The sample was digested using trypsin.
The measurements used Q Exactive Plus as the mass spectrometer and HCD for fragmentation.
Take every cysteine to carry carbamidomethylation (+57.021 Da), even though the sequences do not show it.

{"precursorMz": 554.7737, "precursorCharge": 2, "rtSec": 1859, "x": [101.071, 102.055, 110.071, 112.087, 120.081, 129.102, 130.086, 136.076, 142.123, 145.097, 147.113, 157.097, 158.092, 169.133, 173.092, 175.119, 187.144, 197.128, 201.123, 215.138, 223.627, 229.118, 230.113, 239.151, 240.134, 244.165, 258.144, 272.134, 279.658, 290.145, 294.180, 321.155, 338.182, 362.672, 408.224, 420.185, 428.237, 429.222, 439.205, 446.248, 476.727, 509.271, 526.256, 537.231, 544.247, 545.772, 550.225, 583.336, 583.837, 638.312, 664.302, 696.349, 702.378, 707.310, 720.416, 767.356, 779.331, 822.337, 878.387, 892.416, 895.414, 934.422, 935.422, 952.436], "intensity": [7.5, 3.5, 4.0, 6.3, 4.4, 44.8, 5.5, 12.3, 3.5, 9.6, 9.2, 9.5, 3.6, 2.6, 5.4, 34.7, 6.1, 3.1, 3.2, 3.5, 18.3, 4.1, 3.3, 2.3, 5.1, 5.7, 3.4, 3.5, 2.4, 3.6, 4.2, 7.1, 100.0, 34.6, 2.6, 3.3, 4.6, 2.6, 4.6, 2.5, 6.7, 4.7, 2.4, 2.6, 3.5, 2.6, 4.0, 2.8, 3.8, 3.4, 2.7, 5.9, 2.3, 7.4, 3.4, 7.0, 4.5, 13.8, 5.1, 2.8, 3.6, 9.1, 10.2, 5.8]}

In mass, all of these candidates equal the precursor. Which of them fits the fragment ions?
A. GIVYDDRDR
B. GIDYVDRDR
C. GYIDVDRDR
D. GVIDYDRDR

GVIDYDRDR (D).

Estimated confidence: firm
Peak assignments:
m/z 112.087: imm. R-NH3
m/z 129.102: a2
m/z 136.076: imm. Y
m/z 157.097: b2
m/z 158.092: y1-NH3
m/z 175.119: y1
m/z 201.123: internal-ID-CO
m/z 229.118: internal-ID
m/z 272.134: y2-H2O
m/z 290.145: y2
m/z 362.672: y5++
m/z 420.185: y6++
m/z 428.237: y3-H2O
m/z 429.222: y3-NH3
m/z 446.248: y3
m/z 476.727: y7++
m/z 526.256: y8++
m/z 544.247: y4-NH3
m/z 545.772: precursor-H2O++
m/z 550.225: internal-DYDR
m/z 707.310: y5-NH3
m/z 822.337: y6-NH3
m/z 934.422: b8
m/z 935.422: y7-NH3